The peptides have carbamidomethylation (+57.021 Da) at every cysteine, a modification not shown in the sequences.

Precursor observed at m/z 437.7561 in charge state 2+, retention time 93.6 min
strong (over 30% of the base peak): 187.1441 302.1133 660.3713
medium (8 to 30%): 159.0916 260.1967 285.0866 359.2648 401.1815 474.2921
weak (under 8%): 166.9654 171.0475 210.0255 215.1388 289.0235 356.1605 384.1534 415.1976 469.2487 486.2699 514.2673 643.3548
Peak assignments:
260.20 → y2 +LK
359.26 → y3 +V
474.29 → y4 +D
660.37 → y5 +W
215.14 → b2 +TI
187.14 → a2
302.11 → WD internal
401.18 → WDV internal
415.20 → IWD internal
514.27 → IWDV internal
159.09 → imm(W)
Top hit: TIWDVLK, 0.99
Precursor mass error: +1.9 ppm
Cleavages seen: 4 of 6
Protein match: Apolipoprotein B-100 (apoba, A0A1S3SQ44)
Species: Salmo salar
Observed mass: 873.498 Da

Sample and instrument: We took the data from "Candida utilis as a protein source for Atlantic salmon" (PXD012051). The sample material stems from Salmo salar. enzyme=trypsin. The instrument used was Q Exactive.